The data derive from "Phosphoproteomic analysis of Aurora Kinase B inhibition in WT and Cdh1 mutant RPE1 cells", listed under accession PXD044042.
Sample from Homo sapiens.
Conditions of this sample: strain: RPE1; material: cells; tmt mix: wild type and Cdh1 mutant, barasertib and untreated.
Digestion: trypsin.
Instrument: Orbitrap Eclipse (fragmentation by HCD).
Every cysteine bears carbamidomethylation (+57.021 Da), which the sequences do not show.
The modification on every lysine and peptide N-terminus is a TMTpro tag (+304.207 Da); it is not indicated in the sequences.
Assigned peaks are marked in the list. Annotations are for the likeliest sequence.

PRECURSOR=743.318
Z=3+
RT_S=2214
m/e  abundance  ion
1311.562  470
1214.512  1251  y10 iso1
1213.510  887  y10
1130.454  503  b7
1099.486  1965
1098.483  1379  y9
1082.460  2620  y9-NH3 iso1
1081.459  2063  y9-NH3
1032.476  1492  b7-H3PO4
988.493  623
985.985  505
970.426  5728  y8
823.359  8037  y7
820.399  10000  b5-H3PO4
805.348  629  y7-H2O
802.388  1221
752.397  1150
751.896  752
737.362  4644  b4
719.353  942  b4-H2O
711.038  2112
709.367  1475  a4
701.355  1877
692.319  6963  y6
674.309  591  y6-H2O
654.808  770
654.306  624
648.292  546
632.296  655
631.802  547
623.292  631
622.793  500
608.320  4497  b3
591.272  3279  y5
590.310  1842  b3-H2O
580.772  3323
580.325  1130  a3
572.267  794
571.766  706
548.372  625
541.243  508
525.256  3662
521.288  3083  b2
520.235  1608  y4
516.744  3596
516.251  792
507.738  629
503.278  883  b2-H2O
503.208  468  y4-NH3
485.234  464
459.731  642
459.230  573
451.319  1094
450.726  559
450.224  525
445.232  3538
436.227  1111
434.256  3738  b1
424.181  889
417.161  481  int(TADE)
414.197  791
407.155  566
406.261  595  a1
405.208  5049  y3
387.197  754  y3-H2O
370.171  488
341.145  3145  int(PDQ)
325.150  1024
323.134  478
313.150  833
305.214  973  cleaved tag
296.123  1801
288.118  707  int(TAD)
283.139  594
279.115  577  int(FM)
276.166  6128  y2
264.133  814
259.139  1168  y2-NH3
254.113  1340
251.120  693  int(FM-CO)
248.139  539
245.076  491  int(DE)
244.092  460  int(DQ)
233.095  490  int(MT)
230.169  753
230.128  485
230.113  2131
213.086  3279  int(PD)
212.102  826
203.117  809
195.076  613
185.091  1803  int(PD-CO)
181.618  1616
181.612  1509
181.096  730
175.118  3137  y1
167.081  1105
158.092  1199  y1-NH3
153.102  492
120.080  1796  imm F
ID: ESSET(ph)PDQFMTADETR
Certainty: 0.99
Theoretical neutral mass: 2226.9313 Da | Share of listed intensity explained: 63% | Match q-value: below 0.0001 | Order not fixed by the main ion series: T5-P6